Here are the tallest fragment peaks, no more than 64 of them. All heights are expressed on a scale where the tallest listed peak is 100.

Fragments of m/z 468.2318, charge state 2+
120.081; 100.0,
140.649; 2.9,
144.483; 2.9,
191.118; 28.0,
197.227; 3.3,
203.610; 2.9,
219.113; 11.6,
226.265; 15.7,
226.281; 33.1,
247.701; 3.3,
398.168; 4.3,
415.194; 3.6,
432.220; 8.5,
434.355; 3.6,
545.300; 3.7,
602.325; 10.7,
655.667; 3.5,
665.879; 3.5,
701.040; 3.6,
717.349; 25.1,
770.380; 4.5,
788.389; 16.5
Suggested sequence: FADGLNNGK
Certainty: near certain
Mods: none
Formula: C40H62N12O14
Monoisotopic mass: 934.4508 Da
Bonds covered: 5 of 8
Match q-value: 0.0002
Stretches of unproven order: N6-K9
Ions assigned: {"imm(F)": 120.081, "a2": 191.118, "b2": 219.113, "y4-NH3": 415.194, "y4": 432.220, "y5": 545.300, "y6": 602.325, "y7": 717.349, "y8-H2O": 770.380, "y8": 788.389}

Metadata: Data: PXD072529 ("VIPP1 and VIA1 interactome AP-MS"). The study covers Synechocystis sp. PCC 6803 and Chlamydomonas reinhardtii. Sample details: extract: co-immunoprecipitation eluate, in-gel trypsin digest. Digestion protease: trypsin. Fragment ions were generated by HCD.